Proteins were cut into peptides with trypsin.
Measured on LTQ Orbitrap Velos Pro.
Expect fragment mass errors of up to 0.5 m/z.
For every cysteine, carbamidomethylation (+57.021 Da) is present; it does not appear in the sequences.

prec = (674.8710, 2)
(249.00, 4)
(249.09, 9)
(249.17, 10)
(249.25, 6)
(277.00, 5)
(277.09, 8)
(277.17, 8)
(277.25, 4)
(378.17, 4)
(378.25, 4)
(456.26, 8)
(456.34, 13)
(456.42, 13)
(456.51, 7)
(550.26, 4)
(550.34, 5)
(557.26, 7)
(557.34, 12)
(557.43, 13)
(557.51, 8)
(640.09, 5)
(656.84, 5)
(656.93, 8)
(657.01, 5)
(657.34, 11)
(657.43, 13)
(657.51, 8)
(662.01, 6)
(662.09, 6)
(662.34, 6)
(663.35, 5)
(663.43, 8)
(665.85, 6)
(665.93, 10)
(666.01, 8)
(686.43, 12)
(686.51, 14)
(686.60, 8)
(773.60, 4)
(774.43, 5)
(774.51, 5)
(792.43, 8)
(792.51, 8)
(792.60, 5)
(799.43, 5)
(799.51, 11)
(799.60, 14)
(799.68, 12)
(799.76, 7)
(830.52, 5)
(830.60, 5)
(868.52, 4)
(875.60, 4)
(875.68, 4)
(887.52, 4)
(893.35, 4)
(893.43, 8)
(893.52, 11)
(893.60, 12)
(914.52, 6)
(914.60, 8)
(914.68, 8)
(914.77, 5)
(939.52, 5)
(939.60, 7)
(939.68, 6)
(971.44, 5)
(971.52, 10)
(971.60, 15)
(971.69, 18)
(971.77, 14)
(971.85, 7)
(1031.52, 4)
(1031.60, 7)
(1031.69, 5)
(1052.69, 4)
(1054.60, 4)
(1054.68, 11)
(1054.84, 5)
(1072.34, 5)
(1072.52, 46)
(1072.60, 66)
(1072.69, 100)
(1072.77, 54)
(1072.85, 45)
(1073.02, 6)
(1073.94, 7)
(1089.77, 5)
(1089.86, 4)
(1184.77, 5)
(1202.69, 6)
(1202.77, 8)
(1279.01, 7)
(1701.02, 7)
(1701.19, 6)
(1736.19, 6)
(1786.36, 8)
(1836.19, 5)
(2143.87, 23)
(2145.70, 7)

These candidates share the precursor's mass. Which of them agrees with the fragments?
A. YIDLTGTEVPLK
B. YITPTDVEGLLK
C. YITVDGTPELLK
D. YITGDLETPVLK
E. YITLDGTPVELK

YITGDLETPVLK (D).

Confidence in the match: 99%
Annotation: 1072.69 y10, 971.69 y9, 686.51 y6, 799.60 y7, 456.34 y4, 557.43 y5, 893.60 b8, 1054.68 y10-H2O, 665.93 prec-H2O++, 249.17 a2, 792.43 b7, 1202.77 b11, 277.09 b2, 914.60 y8, 663.43 b6, 774.43 b7-H2O, 550.34 b5, 1089.77 b10, 1184.77 b11-H2O, 875.60 b8-H2O, 378.17 b3